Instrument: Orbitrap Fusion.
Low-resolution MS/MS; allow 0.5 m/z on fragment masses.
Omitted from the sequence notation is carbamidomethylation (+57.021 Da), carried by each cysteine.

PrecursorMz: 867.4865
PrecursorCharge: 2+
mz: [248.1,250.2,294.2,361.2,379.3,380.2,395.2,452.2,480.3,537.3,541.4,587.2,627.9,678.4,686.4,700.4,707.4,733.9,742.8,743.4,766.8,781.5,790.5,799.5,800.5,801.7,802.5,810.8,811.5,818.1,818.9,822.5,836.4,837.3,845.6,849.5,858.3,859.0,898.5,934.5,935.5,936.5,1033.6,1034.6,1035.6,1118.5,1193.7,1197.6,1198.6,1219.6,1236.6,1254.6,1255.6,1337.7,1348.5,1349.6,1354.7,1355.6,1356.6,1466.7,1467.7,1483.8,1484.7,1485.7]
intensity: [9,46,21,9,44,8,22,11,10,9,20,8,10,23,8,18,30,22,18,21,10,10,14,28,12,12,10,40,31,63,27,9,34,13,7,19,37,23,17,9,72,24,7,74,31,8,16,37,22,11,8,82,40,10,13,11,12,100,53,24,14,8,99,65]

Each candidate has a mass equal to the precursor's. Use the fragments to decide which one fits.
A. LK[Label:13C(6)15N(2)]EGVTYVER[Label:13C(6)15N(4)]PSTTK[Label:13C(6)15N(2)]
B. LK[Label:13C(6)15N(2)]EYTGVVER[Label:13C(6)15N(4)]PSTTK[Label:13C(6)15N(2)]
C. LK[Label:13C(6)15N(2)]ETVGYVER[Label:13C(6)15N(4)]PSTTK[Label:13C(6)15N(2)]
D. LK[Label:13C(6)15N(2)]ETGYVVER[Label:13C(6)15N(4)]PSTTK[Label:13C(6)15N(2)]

D: LK[Label:13C(6)15N(2)]ETGYVVER[Label:13C(6)15N(4)]PSTTK[Label:13C(6)15N(2)]. Counting the matched b and y ions gives 15 for A, 17 for B, 18 for C and 22 for D.

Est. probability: 99%
What each peak is: 250.2 (b2), 361.2 (b3-H2O), 379.3 (b3), 380.2 (b3 isotope), 452.2 (a4), 480.3 (b4), 537.3 (b5), 541.4 (y5), 627.9 (y11++), 678.4 (y12++), 700.4 (b6), 707.4 (y6), 742.8 (y13++), 790.5 (b14++), 799.5 (b7), 800.5 (b7 isotope), 810.8 (y14++), 836.4 (y7), 837.3 (y7 isotope), 858.3 (prec-H2O++), 898.5 (b8), 935.5 (y8), 936.5 (y8 isotope), 1034.6 (y9), 1035.6 (y9 isotope), 1193.7 (b10), 1197.6 (y10), 1198.6 (y10 isotope), 1254.6 (y11), 1255.6 (y11 isotope), 1337.7 (y12-H2O), 1355.6 (y12), 1356.6 (y12 isotope), 1484.7 (y13), 1485.7 (y13 isotope)